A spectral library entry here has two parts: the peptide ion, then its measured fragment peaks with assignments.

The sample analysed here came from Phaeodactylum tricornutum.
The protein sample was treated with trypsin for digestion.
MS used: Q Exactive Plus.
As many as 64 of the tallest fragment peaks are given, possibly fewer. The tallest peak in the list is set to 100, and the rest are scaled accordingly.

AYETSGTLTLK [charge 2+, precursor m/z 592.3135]
peak_mz: 84.044, intensity: 7, annotation: immonium E-H2O
peak_mz: 84.081, intensity: 12, annotation: immonium K-NH3
peak_mz: 86.097, intensity: 26, annotation: immonium L/I
peak_mz: 87.055, intensity: 2
peak_mz: 101.071, intensity: 3
peak_mz: 102.055, intensity: 9, annotation: immonium E
peak_mz: 110.071, intensity: 6
peak_mz: 120.080, intensity: 7
peak_mz: 129.065, intensity: 2
peak_mz: 129.102, intensity: 18, annotation: y1-H2O+
peak_mz: 130.086, intensity: 5, annotation: y1-NH3+
peak_mz: 136.075, intensity: 82, annotation: immonium Y
peak_mz: 143.117, intensity: 2
peak_mz: 147.112, intensity: 11, annotation: y1+
peak_mz: 159.076, intensity: 1, annotation: int GT
peak_mz: 171.075, intensity: 2
peak_mz: 175.118, intensity: 5
peak_mz: 185.091, intensity: 3
peak_mz: 185.164, intensity: 3
peak_mz: 187.143, intensity: 2, annotation: int TL-CO
peak_mz: 197.127, intensity: 2, annotation: int TL-H2O
peak_mz: 201.122, intensity: 2
peak_mz: 207.112, intensity: 100, annotation: a2+
peak_mz: 213.086, intensity: 5, annotation: int ET-H2O
peak_mz: 215.138, intensity: 3, annotation: int TL
peak_mz: 231.094, intensity: 2, annotation: int ET
peak_mz: 235.106, intensity: 30, annotation: b2+
peak_mz: 242.185, intensity: 2, annotation: y2-H2O+
peak_mz: 244.164, intensity: 3
peak_mz: 260.195, intensity: 6, annotation: y2+
peak_mz: 265.116, intensity: 7, annotation: int YE-CO
peak_mz: 293.111, intensity: 7, annotation: int YE
peak_mz: 329.143, intensity: 2
peak_mz: 341.181, intensity: 1
peak_mz: 351.213, intensity: 2, annotation: y7-H2O++
peak_mz: 355.195, intensity: 2
peak_mz: 361.242, intensity: 11, annotation: y3+
peak_mz: 364.148, intensity: 3, annotation: b3+
peak_mz: 394.160, intensity: 2, annotation: int YET
peak_mz: 412.255, intensity: 2
peak_mz: 424.215, intensity: 2
peak_mz: 440.174, intensity: 3
peak_mz: 442.227, intensity: 4
peak_mz: 458.185, intensity: 2
peak_mz: 460.236, intensity: 2
peak_mz: 474.323, intensity: 4, annotation: y4+
peak_mz: 525.265, intensity: 4
peak_mz: 543.274, intensity: 3
peak_mz: 553.257, intensity: 2
peak_mz: 555.309, intensity: 2
peak_mz: 561.286, intensity: 2
peak_mz: 571.268, intensity: 2
peak_mz: 575.374, intensity: 2, annotation: y5+
peak_mz: 632.393, intensity: 9, annotation: y6+
peak_mz: 636.293, intensity: 2
peak_mz: 654.303, intensity: 3
peak_mz: 672.314, intensity: 3
peak_mz: 701.410, intensity: 2, annotation: y7-H2O+
peak_mz: 719.426, intensity: 14, annotation: y7+
peak_mz: 802.460, intensity: 3, annotation: y8-H2O+
peak_mz: 820.472, intensity: 23, annotation: y8+
peak_mz: 913.500, intensity: 2
peak_mz: 931.504, intensity: 9, annotation: y9-H2O+
peak_mz: 949.514, intensity: 20, annotation: y9+
Reliability: 0.99

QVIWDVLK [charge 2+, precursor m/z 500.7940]
peak_mz: 70.066, intensity: 13
peak_mz: 72.081, intensity: 58, annotation: immonium V
peak_mz: 74.061, intensity: 3
peak_mz: 84.045, intensity: 7, annotation: immonium Q-NH3
peak_mz: 84.081, intensity: 9, annotation: immonium K-NH3
peak_mz: 85.040, intensity: 3
peak_mz: 86.097, intensity: 100, annotation: immonium L/I
peak_mz: 101.071, intensity: 3, annotation: a1+
peak_mz: 102.055, intensity: 3
peak_mz: 110.071, intensity: 6
peak_mz: 120.081, intensity: 23
peak_mz: 129.102, intensity: 15, annotation: y1-H2O+
peak_mz: 130.065, intensity: 4
peak_mz: 130.086, intensity: 6, annotation: y1-NH3+
peak_mz: 132.081, intensity: 12
peak_mz: 136.075, intensity: 5
peak_mz: 143.118, intensity: 3
peak_mz: 147.112, intensity: 17, annotation: y1+
peak_mz: 155.081, intensity: 4
peak_mz: 157.133, intensity: 6
peak_mz: 159.091, intensity: 52, annotation: immonium W
peak_mz: 170.059, intensity: 4
peak_mz: 175.119, intensity: 12
peak_mz: 182.128, intensity: 7
peak_mz: 183.112, intensity: 11
peak_mz: 185.128, intensity: 4
peak_mz: 185.164, intensity: 35, annotation: int VI-CO
peak_mz: 187.086, intensity: 10
peak_mz: 199.179, intensity: 4
peak_mz: 200.139, intensity: 9, annotation: a2+
peak_mz: 201.123, intensity: 3
peak_mz: 204.133, intensity: 7
peak_mz: 210.123, intensity: 5, annotation: b2-H2O+
peak_mz: 213.159, intensity: 13, annotation: int VI
peak_mz: 216.113, intensity: 11
peak_mz: 228.133, intensity: 3, annotation: b2+
peak_mz: 244.108, intensity: 10
peak_mz: 260.195, intensity: 8, annotation: y2+
peak_mz: 267.148, intensity: 3
peak_mz: 268.165, intensity: 11
peak_mz: 272.175, intensity: 3, annotation: int IW-CO
peak_mz: 300.170, intensity: 3, annotation: int IW
peak_mz: 302.112, intensity: 4, annotation: int WD
peak_mz: 303.202, intensity: 6
peak_mz: 323.207, intensity: 2, annotation: b3-H2O+
peak_mz: 339.238, intensity: 5
peak_mz: 359.265, intensity: 4, annotation: y3+
peak_mz: 367.232, intensity: 6
peak_mz: 387.166, intensity: 3
peak_mz: 401.182, intensity: 4, annotation: int WDV
peak_mz: 415.196, intensity: 5, annotation: int IWD
peak_mz: 474.287, intensity: 5, annotation: y4+
peak_mz: 491.790, intensity: 4, annotation: parent-H2O++
peak_mz: 551.256, intensity: 3
peak_mz: 570.359, intensity: 18
peak_mz: 587.363, intensity: 8
peak_mz: 624.313, intensity: 8, annotation: b5-H2O+
peak_mz: 660.370, intensity: 10, annotation: y5+
peak_mz: 716.408, intensity: 6
peak_mz: 723.379, intensity: 3, annotation: b6-H2O+
peak_mz: 756.441, intensity: 4
peak_mz: 773.452, intensity: 5, annotation: y6+
peak_mz: 787.443, intensity: 21
peak_mz: 900.526, intensity: 4
Reliability: 0.99

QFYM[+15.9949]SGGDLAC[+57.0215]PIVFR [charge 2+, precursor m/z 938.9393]
peak_mz: 129.102, intensity: 64
peak_mz: 130.086, intensity: 22
peak_mz: 136.075, intensity: 95, annotation: immonium Y
peak_mz: 141.102, intensity: 10
peak_mz: 143.117, intensity: 23
peak_mz: 147.112, intensity: 48
peak_mz: 155.081, intensity: 9
peak_mz: 159.091, intensity: 19
peak_mz: 167.093, intensity: 14
peak_mz: 169.096, intensity: 9
peak_mz: 171.113, intensity: 21
peak_mz: 175.118, intensity: 69, annotation: y1+
peak_mz: 181.096, intensity: 15
peak_mz: 183.112, intensity: 23
peak_mz: 183.148, intensity: 25
peak_mz: 185.092, intensity: 15
peak_mz: 186.088, intensity: 16
peak_mz: 197.128, intensity: 10
peak_mz: 199.107, intensity: 20
peak_mz: 200.139, intensity: 20
peak_mz: 201.123, intensity: 23
peak_mz: 204.134, intensity: 15
peak_mz: 211.144, intensity: 15
peak_mz: 213.086, intensity: 19
peak_mz: 215.139, intensity: 17
peak_mz: 228.133, intensity: 39
peak_mz: 231.113, intensity: 9
peak_mz: 242.149, intensity: 16
peak_mz: 248.160, intensity: 25
peak_mz: 272.171, intensity: 37
peak_mz: 284.123, intensity: 17
peak_mz: 299.171, intensity: 16
peak_mz: 312.155, intensity: 22
peak_mz: 322.187, intensity: 18, annotation: y2+
peak_mz: 327.202, intensity: 18
peak_mz: 345.212, intensity: 97
peak_mz: 355.198, intensity: 9
peak_mz: 439.195, intensity: 13, annotation: b3+
peak_mz: 467.239, intensity: 9
peak_mz: 517.263, intensity: 21
peak_mz: 533.303, intensity: 9
peak_mz: 631.390, intensity: 23, annotation: y5+
peak_mz: 791.421, intensity: 29, annotation: y6+
peak_mz: 862.458, intensity: 20, annotation: y7+
peak_mz: 975.540, intensity: 19, annotation: y8+
peak_mz: 982.472, intensity: 16
peak_mz: 1022.498, intensity: 22
peak_mz: 1091.574, intensity: 21
peak_mz: 1104.573, intensity: 17
peak_mz: 1135.578, intensity: 16
peak_mz: 1147.585, intensity: 17, annotation: y10+
peak_mz: 1168.557, intensity: 9
peak_mz: 1169.557, intensity: 16
peak_mz: 1204.618, intensity: 25, annotation: y11+
peak_mz: 1206.616, intensity: 9
peak_mz: 1227.600, intensity: 13
peak_mz: 1248.660, intensity: 21
peak_mz: 1291.631, intensity: 39, annotation: y12+
peak_mz: 1297.574, intensity: 9
peak_mz: 1361.749, intensity: 17
peak_mz: 1371.654, intensity: 18
peak_mz: 1396.651, intensity: 21
peak_mz: 1418.756, intensity: 18
peak_mz: 1533.790, intensity: 100
Reliability: 0.99

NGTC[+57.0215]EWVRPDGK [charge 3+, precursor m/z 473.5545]
peak_mz: 101.071, intensity: 38
peak_mz: 102.055, intensity: 34, annotation: immonium E
peak_mz: 106.032, intensity: 27
peak_mz: 110.071, intensity: 21
peak_mz: 119.049, intensity: 27
peak_mz: 120.081, intensity: 26
peak_mz: 127.050, intensity: 12
peak_mz: 129.102, intensity: 95, annotation: y1-H2O+
peak_mz: 130.086, intensity: 33, annotation: y1-NH3+
peak_mz: 133.043, intensity: 22, annotation: immonium C(cam)
peak_mz: 136.075, intensity: 100
peak_mz: 143.117, intensity: 15
peak_mz: 144.076, intensity: 13, annotation: a2+
peak_mz: 147.112, intensity: 37, annotation: y1+
peak_mz: 159.076, intensity: 14
peak_mz: 159.091, intensity: 17, annotation: immonium W
peak_mz: 173.128, intensity: 18
peak_mz: 175.119, intensity: 25
peak_mz: 185.091, intensity: 11
peak_mz: 186.123, intensity: 17, annotation: y2-H2O+
peak_mz: 187.143, intensity: 13
peak_mz: 193.060, intensity: 15
peak_mz: 194.080, intensity: 13
peak_mz: 197.128, intensity: 12
peak_mz: 199.180, intensity: 23
peak_mz: 201.123, intensity: 41
peak_mz: 204.134, intensity: 73, annotation: y2+
peak_mz: 210.086, intensity: 18
peak_mz: 212.103, intensity: 11
peak_mz: 213.086, intensity: 11
peak_mz: 214.081, intensity: 15
peak_mz: 215.138, intensity: 11
peak_mz: 229.117, intensity: 14
peak_mz: 239.065, intensity: 16
peak_mz: 247.107, intensity: 24
peak_mz: 248.160, intensity: 22
peak_mz: 249.143, intensity: 24
peak_mz: 262.085, intensity: 17
peak_mz: 290.079, intensity: 17
peak_mz: 358.207, intensity: 13
peak_mz: 359.190, intensity: 20
peak_mz: 405.186, intensity: 51
peak_mz: 416.213, intensity: 17, annotation: y4+
peak_mz: 420.527, intensity: 10
peak_mz: 429.235, intensity: 14, annotation: y7++
peak_mz: 453.865, intensity: 14
peak_mz: 459.540, intensity: 61
peak_mz: 484.227, intensity: 11
peak_mz: 484.750, intensity: 15, annotation: y8-H2O++
peak_mz: 545.339, intensity: 14
peak_mz: 572.311, intensity: 20, annotation: y5+
peak_mz: 573.770, intensity: 19, annotation: y9++
peak_mz: 576.234, intensity: 14
peak_mz: 618.343, intensity: 19
peak_mz: 632.335, intensity: 15
peak_mz: 654.340, intensity: 16
peak_mz: 661.782, intensity: 14
peak_mz: 662.286, intensity: 15
peak_mz: 671.382, intensity: 23, annotation: y6+
peak_mz: 717.387, intensity: 33
peak_mz: 719.366, intensity: 32
peak_mz: 729.368, intensity: 13
peak_mz: 846.429, intensity: 13
peak_mz: 857.460, intensity: 32, annotation: y7+
Reliability: 0.99

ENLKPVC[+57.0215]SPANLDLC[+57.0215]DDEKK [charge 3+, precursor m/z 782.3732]
peak_mz: 169.097, intensity: 21
peak_mz: 169.133, intensity: 45
peak_mz: 172.071, intensity: 23
peak_mz: 175.119, intensity: 58
peak_mz: 183.149, intensity: 12
peak_mz: 185.092, intensity: 14
peak_mz: 185.164, intensity: 14
peak_mz: 197.129, intensity: 17
peak_mz: 199.071, intensity: 13
peak_mz: 199.107, intensity: 21
peak_mz: 201.124, intensity: 52
peak_mz: 204.134, intensity: 13
peak_mz: 209.103, intensity: 26
peak_mz: 226.082, intensity: 26, annotation: b2-H2O+
peak_mz: 227.066, intensity: 31, annotation: b2-NH3+
peak_mz: 228.170, intensity: 44
peak_mz: 229.094, intensity: 23
peak_mz: 242.186, intensity: 28
peak_mz: 244.092, intensity: 56, annotation: b2+
peak_mz: 256.165, intensity: 15
peak_mz: 258.144, intensity: 35
peak_mz: 275.208, intensity: 30, annotation: y2+
peak_mz: 283.140, intensity: 15, annotation: int PAN
peak_mz: 284.087, intensity: 55
peak_mz: 296.123, intensity: 13
peak_mz: 339.166, intensity: 12, annotation: b3-H2O+
peak_mz: 348.166, intensity: 13
peak_mz: 461.289, intensity: 13
peak_mz: 519.277, intensity: 14, annotation: y4+
peak_mz: 532.272, intensity: 25
peak_mz: 616.293, intensity: 13, annotation: y5-H2O+
peak_mz: 692.835, intensity: 37
peak_mz: 714.335, intensity: 23
peak_mz: 715.356, intensity: 12
peak_mz: 715.852, intensity: 22
peak_mz: 729.374, intensity: 30
peak_mz: 733.376, intensity: 27
peak_mz: 764.386, intensity: 28
peak_mz: 773.876, intensity: 25
peak_mz: 774.413, intensity: 100
peak_mz: 794.334, intensity: 39, annotation: y6+
peak_mz: 802.401, intensity: 28
peak_mz: 805.888, intensity: 33
peak_mz: 841.412, intensity: 29, annotation: b7+
peak_mz: 882.422, intensity: 12
peak_mz: 896.389, intensity: 21
peak_mz: 907.416, intensity: 48, annotation: y7+
peak_mz: 910.448, intensity: 14, annotation: b8-H2O+
peak_mz: 914.417, intensity: 26
peak_mz: 928.449, intensity: 38, annotation: b8+
peak_mz: 936.462, intensity: 24
peak_mz: 960.478, intensity: 23
peak_mz: 986.450, intensity: 14, annotation: y17-NH3++
peak_mz: 1002.482, intensity: 25
peak_mz: 1022.446, intensity: 69, annotation: y8+
peak_mz: 1047.512, intensity: 51
peak_mz: 1066.514, intensity: 12
peak_mz: 1117.509, intensity: 25, annotation: y9-H2O+
peak_mz: 1135.519, intensity: 25, annotation: y9+
peak_mz: 1188.552, intensity: 13
peak_mz: 1233.564, intensity: 13
peak_mz: 1234.580, intensity: 13
peak_mz: 1249.578, intensity: 30, annotation: y10+
peak_mz: 1417.664, intensity: 25, annotation: y12+
Reliability: 0.99